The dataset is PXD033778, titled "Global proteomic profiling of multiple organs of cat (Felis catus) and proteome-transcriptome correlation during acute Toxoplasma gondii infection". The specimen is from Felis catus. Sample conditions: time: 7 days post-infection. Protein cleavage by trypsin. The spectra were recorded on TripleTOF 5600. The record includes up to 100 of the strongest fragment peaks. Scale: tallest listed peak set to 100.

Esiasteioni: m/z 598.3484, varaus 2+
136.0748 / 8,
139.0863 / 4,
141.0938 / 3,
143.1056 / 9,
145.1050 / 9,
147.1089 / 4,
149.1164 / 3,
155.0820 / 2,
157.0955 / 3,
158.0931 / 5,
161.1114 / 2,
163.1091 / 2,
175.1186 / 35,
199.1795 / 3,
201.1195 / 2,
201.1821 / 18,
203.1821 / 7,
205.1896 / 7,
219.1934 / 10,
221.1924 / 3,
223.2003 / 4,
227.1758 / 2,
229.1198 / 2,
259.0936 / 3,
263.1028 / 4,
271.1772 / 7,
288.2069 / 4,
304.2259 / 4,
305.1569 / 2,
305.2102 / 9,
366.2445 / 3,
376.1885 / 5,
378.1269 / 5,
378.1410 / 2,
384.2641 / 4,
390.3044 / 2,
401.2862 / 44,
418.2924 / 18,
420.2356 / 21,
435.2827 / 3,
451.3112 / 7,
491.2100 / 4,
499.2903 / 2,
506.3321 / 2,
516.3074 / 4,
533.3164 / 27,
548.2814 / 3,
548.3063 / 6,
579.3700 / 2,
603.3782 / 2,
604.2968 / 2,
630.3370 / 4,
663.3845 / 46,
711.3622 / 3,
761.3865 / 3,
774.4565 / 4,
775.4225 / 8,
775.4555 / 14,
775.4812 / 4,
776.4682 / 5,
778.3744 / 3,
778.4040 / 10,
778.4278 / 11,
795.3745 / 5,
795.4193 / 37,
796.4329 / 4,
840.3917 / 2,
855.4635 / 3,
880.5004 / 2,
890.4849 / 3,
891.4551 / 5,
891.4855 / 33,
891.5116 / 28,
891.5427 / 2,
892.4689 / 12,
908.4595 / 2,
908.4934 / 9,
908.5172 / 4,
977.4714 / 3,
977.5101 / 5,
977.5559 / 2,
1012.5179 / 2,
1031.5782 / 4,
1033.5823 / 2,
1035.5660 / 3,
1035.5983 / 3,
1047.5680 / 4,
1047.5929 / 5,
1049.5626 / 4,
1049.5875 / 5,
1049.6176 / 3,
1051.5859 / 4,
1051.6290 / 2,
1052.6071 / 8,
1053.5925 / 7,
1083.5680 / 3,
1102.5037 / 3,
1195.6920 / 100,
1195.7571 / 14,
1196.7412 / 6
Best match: (+304.21)-IDFDIIR - about even, 50%; or (+304.21)-LDFDLIR - about even, 50%
Measured neutral mass: 1194.682 Da
Assigned peaks, taking the likeliest candidate: 1195.6920 = parent, 663.3845 = y5, 401.2862 = y3, 795.4193 = b4, 175.1186 = y1, 533.3164 = b2, 418.2924 = b1, 778.4040 = y6, 908.4934 = b5, 305.2102 = tag ion, 271.1772 = y2-17, 158.0931 = y1-17, 378.1269 = int. DFD, 384.2641 = y3-17, 491.2100 = int. DFDI, 516.3074 = y4, 288.2069 = y2, 761.3865 = y6-17, 890.4849 = b5-18, 880.5004 = a5, 390.3044 = a1, 499.2903 = y4-17